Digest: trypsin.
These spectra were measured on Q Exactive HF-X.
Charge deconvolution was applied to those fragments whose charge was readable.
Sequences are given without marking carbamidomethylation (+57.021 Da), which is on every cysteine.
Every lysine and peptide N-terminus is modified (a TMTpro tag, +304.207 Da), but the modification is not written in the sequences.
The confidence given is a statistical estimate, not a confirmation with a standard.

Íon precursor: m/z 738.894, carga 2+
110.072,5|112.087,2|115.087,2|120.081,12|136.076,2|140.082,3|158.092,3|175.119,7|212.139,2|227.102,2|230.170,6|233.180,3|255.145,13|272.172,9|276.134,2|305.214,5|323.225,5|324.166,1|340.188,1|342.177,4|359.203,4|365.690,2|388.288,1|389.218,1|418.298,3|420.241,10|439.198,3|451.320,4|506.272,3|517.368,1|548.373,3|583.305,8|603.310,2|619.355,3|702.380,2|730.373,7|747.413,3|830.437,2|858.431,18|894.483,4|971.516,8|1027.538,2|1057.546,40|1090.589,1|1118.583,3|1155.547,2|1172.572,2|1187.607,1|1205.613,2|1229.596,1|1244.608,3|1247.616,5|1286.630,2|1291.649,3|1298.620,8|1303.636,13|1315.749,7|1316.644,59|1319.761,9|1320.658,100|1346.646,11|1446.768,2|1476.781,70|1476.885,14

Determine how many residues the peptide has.
Residue count: 9.

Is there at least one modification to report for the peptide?
Nope.

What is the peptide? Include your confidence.
#1 DYFQLFSPR [99%]

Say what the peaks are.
{"imm. R-NH3": 112.087, "imm. F": 120.081, "imm. Y": 136.076, "y(1)-NH3": 158.092, "y(1)": 175.119, "y(2)-NH3": 255.145, "y(2)": 272.172, "whole tag": 305.214, "y(3)-NH3": 342.177, "y(3)": 359.203, "int. FQL": 389.218, "b(1)": 420.241, "int. YFQ": 439.198, "y(4)": 506.272, "b(2)": 583.305, "y(5)": 619.355, "a(3)": 702.380, "b(3)": 730.373, "y(6)": 747.413, "a(4)": 830.437, "b(4)": 858.431, "y(7)": 894.483, "b(5)": 971.516, "y(8)": 1057.546, "a(6)": 1090.589, "b(6)": 1118.583, "b(7)-H2O": 1187.607, "b(7)": 1205.613, "parent": 1476.781}

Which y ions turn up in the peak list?
y1, y2, y3, y4, y5, y6, y7 and y8.

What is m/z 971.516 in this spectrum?
At m/z 971.516 the ion is b(5), which denotes the first 5 residues (DYFQL), charge 1+.

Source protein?
Transforming growth factor beta-1-induced transcript 1 protein (TGFB1I1, A0A9F5MWV2), residues 332 to 340.